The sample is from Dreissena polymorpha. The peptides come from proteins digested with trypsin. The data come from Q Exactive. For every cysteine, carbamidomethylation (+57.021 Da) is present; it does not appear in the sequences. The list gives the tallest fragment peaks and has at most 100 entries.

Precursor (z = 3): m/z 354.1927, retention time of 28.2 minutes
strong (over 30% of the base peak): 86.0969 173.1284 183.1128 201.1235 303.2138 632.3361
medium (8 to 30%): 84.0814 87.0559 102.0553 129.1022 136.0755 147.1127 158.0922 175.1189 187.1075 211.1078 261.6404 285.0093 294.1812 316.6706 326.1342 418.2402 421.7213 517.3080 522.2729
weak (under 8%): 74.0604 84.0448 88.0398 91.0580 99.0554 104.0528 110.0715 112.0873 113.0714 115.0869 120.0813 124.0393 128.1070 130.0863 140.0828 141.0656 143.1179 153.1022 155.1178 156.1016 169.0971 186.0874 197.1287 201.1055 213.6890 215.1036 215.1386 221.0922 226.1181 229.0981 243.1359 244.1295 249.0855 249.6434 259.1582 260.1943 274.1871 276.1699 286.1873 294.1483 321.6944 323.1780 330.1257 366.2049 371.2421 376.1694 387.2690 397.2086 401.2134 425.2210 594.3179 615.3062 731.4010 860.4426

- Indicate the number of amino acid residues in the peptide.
  Number of residues: 9.

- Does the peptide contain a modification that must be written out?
  No, nothing to report.

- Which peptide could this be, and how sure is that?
  SLEVDVDKR [99%]

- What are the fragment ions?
  173.1284 (a2); 303.2138 (y2); 86.0969 (Imm-L/I); 201.1235 (b2); 632.3361 (y5); 183.1128 (b2-H2O); 175.1189 (y1); 158.0922 (y1-NH3); 418.2402 (y3); 421.7213 (y7-H2O++); 517.3080 (y4); 84.0814 (Imm-K-NH3); 316.6706 (y5++); 187.1075 (int. VD-CO); 102.0553 (Imm-E); 259.1582 (y4++); 215.1386 (int. LE-CO); 243.1359 (int. LE); 84.0448 (Imm-E-H2O); 366.2049 (y6++); 215.1036 (int. VD); 88.0398 (Imm-D); 731.4010 (y6); 286.1873 (y2-NH3); 401.2134 (y3-NH3); 860.4426 (y7); 112.0873 (Imm-R-NH3); 244.1295 (int. DK); 615.3062 (y5-NH3)

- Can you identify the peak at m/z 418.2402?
  Ion: y3. m/z: 418.2402. Corresponds to the last 3 residues (DKR), charge 1+.

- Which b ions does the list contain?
  b2.

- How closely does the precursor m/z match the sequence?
  Error +0.2 ppm vs. calculated m/z 354.1926.

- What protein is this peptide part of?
  non-specific serine/threonine protein kinase (DPMN_004239, A0A9D4MPZ4), residues 444 to 452.